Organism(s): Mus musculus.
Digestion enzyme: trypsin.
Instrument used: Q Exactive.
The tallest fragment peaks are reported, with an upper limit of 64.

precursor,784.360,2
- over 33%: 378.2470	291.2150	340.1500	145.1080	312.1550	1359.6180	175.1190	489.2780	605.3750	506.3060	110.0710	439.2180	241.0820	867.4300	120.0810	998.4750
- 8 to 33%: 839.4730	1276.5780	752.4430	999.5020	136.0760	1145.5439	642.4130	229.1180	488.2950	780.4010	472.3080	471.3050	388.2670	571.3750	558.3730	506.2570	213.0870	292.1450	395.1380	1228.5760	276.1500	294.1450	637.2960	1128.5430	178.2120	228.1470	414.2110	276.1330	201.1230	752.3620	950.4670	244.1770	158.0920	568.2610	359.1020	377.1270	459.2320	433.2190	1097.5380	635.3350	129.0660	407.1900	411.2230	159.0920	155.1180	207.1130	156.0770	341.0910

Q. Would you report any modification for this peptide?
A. Affirmative: an iTRAQ 4-plex tag on the N-terminus and oxidation on M1.

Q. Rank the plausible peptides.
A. [iTRAQ4plex]-M[Oxidation]MFMSSATAFQR (95%)

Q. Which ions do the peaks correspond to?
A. 175.1190 [y1] | 780.4010 [y7] | 867.4300 [y8] | 998.4750 [y9] | 1145.5439 [y10] | 1276.5780 [y11] | 292.1450 [b1] | 158.0920 [y1-NH3] | 433.2190 [y3-NH3] | 506.2570 [b3-CH4SO] | 637.2960 [b4-CH4SO] | 752.3620 [precursor-CH4SO 2+] | 120.0810 [immonium F] | 145.1080 [cleaved tag]

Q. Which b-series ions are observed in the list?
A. b1.

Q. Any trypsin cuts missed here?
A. Zero missed sites.

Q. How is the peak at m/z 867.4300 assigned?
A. The ion at m/z 867.4300 is y8, corresponding to the last 8 residues (SSATAFQR), charge 1+.

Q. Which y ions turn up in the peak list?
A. y1, y7, y8, y9, y10 and y11.